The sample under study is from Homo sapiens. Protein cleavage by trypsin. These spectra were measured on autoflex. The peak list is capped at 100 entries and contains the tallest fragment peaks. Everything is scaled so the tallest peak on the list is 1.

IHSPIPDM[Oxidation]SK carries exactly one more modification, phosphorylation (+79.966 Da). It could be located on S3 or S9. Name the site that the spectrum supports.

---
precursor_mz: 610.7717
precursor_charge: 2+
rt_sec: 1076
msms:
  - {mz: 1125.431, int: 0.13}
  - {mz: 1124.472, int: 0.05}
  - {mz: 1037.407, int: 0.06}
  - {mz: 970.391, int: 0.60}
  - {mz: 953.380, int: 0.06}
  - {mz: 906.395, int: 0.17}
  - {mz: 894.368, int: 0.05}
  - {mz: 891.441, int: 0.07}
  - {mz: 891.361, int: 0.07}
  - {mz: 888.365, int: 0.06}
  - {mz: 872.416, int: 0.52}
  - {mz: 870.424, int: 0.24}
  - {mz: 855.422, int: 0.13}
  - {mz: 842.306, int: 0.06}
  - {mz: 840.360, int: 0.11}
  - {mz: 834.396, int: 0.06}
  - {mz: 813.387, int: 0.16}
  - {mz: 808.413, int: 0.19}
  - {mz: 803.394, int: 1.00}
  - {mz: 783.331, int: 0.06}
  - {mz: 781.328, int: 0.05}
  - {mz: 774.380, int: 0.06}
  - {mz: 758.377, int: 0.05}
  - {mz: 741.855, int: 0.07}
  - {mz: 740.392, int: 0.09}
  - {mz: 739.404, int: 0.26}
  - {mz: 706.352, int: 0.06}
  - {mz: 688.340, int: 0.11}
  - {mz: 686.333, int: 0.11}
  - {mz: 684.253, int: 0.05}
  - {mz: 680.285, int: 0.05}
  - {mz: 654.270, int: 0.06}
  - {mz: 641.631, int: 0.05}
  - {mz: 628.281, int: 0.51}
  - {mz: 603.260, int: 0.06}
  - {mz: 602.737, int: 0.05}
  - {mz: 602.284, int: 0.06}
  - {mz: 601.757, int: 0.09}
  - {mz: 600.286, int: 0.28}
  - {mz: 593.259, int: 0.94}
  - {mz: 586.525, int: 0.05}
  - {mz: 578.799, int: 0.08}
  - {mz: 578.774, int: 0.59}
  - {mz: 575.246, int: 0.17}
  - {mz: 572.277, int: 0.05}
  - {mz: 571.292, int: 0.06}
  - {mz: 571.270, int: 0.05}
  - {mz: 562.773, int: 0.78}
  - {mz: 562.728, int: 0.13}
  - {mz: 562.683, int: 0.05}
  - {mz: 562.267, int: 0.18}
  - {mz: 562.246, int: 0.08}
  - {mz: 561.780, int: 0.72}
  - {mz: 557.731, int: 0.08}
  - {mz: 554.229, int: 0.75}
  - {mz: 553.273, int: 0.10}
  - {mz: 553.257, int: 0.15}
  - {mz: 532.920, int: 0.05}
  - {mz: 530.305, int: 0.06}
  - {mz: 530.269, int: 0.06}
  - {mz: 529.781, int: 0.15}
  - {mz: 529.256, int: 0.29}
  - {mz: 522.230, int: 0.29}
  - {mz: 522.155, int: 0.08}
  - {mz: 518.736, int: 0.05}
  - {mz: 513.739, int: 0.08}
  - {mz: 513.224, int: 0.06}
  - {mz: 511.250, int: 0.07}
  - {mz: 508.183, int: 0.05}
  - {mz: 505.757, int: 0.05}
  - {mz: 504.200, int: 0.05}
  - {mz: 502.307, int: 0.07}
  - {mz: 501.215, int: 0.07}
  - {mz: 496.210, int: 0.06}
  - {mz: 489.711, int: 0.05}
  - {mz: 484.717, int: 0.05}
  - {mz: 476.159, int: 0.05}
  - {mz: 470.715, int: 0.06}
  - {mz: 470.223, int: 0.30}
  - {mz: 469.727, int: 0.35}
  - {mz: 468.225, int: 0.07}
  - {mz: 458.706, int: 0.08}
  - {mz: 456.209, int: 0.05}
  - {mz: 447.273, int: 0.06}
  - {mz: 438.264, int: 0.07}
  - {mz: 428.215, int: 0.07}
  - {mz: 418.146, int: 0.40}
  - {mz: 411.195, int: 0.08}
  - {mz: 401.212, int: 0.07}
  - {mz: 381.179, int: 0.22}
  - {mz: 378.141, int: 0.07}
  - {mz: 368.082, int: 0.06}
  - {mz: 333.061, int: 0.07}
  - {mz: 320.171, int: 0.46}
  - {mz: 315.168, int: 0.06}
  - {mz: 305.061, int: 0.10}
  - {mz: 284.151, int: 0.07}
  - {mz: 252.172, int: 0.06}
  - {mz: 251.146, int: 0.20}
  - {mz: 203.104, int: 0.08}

S3 carries the modification: IHS[Phospho]PIPDM[Oxidation]SK. The observation of y5 at 593.259, b5 at 628.281 and y7 at 803.394 is consistent with S3 and inconsistent with S9.

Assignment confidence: 0.99
Annotation:
mz,ion
803.394,y7
593.259,y5
554.229,y9 2+
561.780,parent-H3PO4 2+
970.391,y8
578.774,parent-CH4SO 2+
872.416,y8-H3PO4
628.281,b5
320.171,b3-H3PO4
418.146,b3
522.230,y9-CH4SO 2+
529.256,y5-CH4SO
600.286,a5
381.179,y3
251.146,b2
906.395,y8-CH4SO
575.246,y5-H2O
688.340,y6-H2O
840.360,b7
601.757,parent-H2O 2+
378.141,internal S[Phospho]PI
530.305,b5-H3PO4
706.352,y6
496.210,y4
953.380,y8-NH3